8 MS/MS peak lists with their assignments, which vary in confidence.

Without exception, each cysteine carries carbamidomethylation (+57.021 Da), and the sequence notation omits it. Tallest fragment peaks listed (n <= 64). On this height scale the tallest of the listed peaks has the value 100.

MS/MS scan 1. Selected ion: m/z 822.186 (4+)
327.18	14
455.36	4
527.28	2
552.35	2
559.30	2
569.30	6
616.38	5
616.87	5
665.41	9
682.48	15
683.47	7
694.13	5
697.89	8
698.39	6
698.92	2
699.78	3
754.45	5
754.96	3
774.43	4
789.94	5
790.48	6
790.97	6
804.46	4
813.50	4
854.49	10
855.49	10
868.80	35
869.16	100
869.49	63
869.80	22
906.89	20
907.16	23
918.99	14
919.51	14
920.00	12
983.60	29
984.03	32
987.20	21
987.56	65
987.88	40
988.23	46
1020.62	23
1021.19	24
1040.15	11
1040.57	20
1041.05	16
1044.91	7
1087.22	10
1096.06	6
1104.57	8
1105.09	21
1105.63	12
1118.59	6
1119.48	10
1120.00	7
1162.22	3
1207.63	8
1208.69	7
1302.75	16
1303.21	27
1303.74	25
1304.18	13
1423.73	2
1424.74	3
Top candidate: NLVLEIPADLELEEEALYGALEHVLHDLK
Posterior probability: 0.99
Could also be: none close
Calculated monoisotopic mass: 3284.7180 Da | Precursor neutral mass: 3284.715 Da | Order not shown by the fragments: N1-L2, P7-L10, E14-A16, G19-K29
Explained peaks: 616.38 y(11)^2; 697.89 y(12)^2; 754.45 y(13)^2; 918.99 y(16)^2; 983.60 y(17)^2; 1040.15 y(18)^2; 1104.57 y(19)^2; 869.16 y(23)^3; 906.89 y(24)^3; 1423.73 y(25)^2; 987.56 y(26)^3; 1020.62 y(27)^3; 327.18 b(3); 569.30 b(5); 682.48 b(6); 1207.63 b(11); 665.41 b(6)-NH3; 1303.74 b(12)-NH3; 854.49 y(15)^2 or b(15)^2; 1302.75 y(23)^2 or b(12)-H2O; 683.47 b(6) M+1; 1208.69 b(11) M+1

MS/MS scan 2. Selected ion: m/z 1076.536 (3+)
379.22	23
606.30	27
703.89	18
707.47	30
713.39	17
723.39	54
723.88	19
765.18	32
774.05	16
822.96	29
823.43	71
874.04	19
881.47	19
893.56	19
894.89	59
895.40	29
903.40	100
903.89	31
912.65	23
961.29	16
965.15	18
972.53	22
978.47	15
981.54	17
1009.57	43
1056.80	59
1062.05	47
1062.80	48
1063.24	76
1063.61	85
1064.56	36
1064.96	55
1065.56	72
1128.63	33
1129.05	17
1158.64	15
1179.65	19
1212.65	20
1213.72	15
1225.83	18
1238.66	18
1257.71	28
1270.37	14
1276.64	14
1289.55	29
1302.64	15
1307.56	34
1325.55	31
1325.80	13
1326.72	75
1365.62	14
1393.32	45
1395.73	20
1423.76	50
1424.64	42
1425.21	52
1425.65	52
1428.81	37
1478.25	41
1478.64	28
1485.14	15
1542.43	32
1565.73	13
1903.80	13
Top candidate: GGQLQAGDRQGTRWAVTAAMNGTWGPWNLK
Posterior probability: 0.35
Could also be: none close
Precursor neutral mass: 3226.586 Da
Explained peaks: 723.39 y(13)^2; 774.05 y(14)^2; 823.43 y(15)^2; 1325.55 b(13); 1257.71 b(24)^2; 1485.14 b(28)^2; 1307.56 b(13)-H2O; 1565.73 b(15)-NH3

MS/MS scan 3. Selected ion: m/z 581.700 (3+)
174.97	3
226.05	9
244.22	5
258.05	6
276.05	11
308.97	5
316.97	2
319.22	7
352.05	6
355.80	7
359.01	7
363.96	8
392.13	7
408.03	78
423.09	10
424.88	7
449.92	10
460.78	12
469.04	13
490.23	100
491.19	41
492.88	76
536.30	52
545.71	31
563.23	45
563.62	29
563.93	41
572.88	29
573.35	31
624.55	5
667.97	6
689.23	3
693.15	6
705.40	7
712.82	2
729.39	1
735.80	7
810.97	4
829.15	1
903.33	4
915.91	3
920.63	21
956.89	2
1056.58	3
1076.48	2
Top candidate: unidentified
Precursor neutral mass: 1742.078 Da

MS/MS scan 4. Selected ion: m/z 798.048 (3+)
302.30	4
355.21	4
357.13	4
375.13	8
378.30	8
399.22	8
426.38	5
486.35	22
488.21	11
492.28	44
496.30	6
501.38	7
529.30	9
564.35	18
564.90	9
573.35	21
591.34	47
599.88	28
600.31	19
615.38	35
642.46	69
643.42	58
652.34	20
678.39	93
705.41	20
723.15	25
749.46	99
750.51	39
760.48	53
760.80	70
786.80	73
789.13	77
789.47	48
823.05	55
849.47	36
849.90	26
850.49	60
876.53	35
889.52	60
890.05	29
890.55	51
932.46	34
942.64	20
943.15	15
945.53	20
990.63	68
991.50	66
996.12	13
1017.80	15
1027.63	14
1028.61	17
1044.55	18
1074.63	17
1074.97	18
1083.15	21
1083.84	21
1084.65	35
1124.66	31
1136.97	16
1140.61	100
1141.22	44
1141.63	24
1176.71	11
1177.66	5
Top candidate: unidentified
Precursor neutral mass: 2391.122 Da

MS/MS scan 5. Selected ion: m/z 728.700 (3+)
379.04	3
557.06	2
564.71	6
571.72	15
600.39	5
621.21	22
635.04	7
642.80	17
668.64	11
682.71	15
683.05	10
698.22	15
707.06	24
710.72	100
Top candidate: AKPDGQIVAM[Oxidation]DVFLANGEHR
Posterior probability: 0.40
Could also be: none close
Precursor neutral mass: 2183.078 Da
Explained peaks: 710.72 b(7); 571.72 b(11)^2; 621.21 b(12)^2

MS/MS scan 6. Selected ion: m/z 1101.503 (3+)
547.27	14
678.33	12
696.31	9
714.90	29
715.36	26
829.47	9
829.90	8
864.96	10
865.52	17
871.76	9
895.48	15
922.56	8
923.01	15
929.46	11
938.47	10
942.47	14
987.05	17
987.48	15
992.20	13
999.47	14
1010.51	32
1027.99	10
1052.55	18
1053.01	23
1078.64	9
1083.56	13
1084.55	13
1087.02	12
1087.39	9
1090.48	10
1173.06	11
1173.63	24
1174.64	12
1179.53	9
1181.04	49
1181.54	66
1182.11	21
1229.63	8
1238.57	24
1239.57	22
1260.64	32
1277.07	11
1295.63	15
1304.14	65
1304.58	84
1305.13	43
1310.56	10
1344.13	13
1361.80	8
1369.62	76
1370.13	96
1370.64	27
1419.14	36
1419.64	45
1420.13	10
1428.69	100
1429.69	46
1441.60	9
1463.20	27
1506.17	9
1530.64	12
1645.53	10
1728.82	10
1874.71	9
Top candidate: SGFSSVMMDGSLMEDAKTPASYDYNVTVTAK
Posterior probability: 0.99
Could also be: none close
Calculated monoisotopic mass: 3301.4829 Da | Protein: Fructose-1,6-bisphosphate aldolase (BAE27_14750, A0A1E7YIX5) | Species: Acidithiobacillus caldus | Precursor neutral mass: 3301.487 Da | Order not shown by the fragments: S1-F3, S11-L12, M13-E14, K17-T18, P19-A20, Y24-K31
Explained peaks: 895.48 y(8); 1010.51 y(9); 1173.63 y(10); 1260.64 y(11); 1428.69 y(13); 714.90 y(13)^2; 829.47 y(15)^2; 1728.82 y(16); 864.96 y(16)^2; 922.56 y(17)^2; 1052.55 y(19)^2; 1181.04 y(22)^2; 1238.57 y(23)^2; 1304.58 y(24)^2; 1369.62 y(25)^2; 1419.64 y(26)^2; 1506.17 y(28)^2; 696.31 b(7); 942.47 b(9); 999.47 b(10); 1645.53 b(16); 1874.71 b(18); 1229.63 y(23)-H2O^2; 547.27 b(6)-H2O; 678.33 b(7)-H2O; 1441.60 b(14)-H2O; 1277.07 b(24)-H2O^2; 1174.64 y(10) M+1; 1429.69 y(13) M+1

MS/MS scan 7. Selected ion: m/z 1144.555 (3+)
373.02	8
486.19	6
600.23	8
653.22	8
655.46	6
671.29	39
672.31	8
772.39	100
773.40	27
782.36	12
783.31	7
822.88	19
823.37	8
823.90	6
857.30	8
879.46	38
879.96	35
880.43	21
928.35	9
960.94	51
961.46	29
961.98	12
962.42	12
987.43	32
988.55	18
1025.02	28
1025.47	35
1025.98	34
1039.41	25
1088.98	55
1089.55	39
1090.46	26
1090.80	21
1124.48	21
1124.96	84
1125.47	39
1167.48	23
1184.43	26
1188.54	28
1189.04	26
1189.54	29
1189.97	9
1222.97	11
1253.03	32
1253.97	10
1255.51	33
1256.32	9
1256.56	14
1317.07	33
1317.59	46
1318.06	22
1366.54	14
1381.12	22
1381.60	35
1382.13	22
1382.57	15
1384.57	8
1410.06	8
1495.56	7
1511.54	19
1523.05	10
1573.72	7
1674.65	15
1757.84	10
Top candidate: GGFQPLHLHPVNFEALYQQAQQEQGQHTTQ
Posterior probability: 0.99
Could also be: none close
Calculated monoisotopic mass: 3430.6443 Da | Protein: Protein-export chaperone SecB (BAE27_08420, A0A1E7YT00) | Species: Acidithiobacillus caldus | Precursor neutral mass: 3430.643 Da | Order not shown by the fragments: G1-L6, H7-H9, P10-E14, H27-Q30
Explained peaks: 486.19 y(4); 671.29 y(6); 928.35 y(8); 1184.43 y(10); 1255.51 y(11); 1511.54 y(13); 1674.65 y(14); 1222.97 y(21)^2; 600.23 b(6); 987.43 b(9); 1573.72 b(14); 822.88 b(15)^2; 1757.84 b(16); 879.46 b(16)^2; 960.94 b(17)^2; 1025.47 b(18)^2; 1088.98 b(19)^2; 1124.48 b(20)^2; 1188.54 b(21)^2; 1253.03 b(22)^2; 1317.59 b(23)^2; 1381.60 b(24)^2; 1410.06 b(25)^2; 653.22 y(6)-H2O; 782.36 y(7)-NH3; 1039.41 y(9)-NH3; 1167.48 y(10)-NH3; 1366.54 y(12)-NH3; 373.02 b(4)-NH3; 1125.47 y(19)^2 or y(29)^3; 672.31 y(6) M+1; 783.31 y(7)-NH3 M+1; 988.55 b(9) M+1; 1256.32 y(11) M+1

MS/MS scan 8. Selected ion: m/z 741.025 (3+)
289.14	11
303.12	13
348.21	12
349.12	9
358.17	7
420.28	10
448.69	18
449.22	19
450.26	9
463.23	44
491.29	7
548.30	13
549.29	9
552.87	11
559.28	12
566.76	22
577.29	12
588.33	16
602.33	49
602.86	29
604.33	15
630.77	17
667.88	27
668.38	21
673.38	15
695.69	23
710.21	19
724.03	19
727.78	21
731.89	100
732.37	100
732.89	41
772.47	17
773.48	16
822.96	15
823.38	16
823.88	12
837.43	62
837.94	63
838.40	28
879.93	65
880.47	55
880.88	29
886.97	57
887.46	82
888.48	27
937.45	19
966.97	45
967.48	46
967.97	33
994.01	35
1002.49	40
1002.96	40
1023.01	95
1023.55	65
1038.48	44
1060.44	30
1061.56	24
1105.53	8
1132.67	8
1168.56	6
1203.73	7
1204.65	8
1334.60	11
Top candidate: unidentified
Precursor neutral mass: 2220.053 Da

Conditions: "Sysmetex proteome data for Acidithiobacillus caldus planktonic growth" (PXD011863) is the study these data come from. Sampled organism(s): Acidithiobacillus caldus. Peptides were produced with trypsin as the protease. Instrument: LTQ Orbitrap Elite. Fragment masses are of low resolution, good to about 0.5 m/z.